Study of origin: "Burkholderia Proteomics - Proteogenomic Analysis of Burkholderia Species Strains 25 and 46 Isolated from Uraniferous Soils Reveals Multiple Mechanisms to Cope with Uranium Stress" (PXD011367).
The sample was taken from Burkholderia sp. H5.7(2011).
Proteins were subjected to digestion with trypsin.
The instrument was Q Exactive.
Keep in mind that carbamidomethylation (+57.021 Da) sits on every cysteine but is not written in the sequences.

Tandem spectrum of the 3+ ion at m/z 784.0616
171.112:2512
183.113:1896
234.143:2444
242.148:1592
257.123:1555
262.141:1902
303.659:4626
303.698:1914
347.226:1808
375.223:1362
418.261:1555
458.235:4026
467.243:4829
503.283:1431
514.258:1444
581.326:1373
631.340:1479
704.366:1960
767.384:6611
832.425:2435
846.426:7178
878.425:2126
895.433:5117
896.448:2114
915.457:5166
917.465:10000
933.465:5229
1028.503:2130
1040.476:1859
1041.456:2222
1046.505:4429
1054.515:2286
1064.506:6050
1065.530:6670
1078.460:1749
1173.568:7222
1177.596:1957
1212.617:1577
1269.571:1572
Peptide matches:
1) AGHPLDLQTMIGAQASQQQLDK, 0.50
2) AGHPLDLQTMIGAQASQQQIDK, 0.50
I/L variants: identical fragment masses.
Fragment annotation (best match): 262.141: y(2) | 375.223: y(3) | 503.283: y(4) | 631.340: y(5) | 846.426: y(7) | 917.465: y(8) | 1173.568: y(11) | 704.366: b(7) | 832.425: b(8) | 933.465: b(9) | 467.243: b(9)^2 | 1064.506: b(10) | 1177.596: b(11) | 1028.503: y(9)-NH3 | 514.258: y(9)-H2O^2 | 915.457: b(9)-H2O | 458.235: b(9)-H2O^2 | 1046.505: b(10)-H2O | 171.112: int IG | 242.148: int LQ | 257.123: int QQ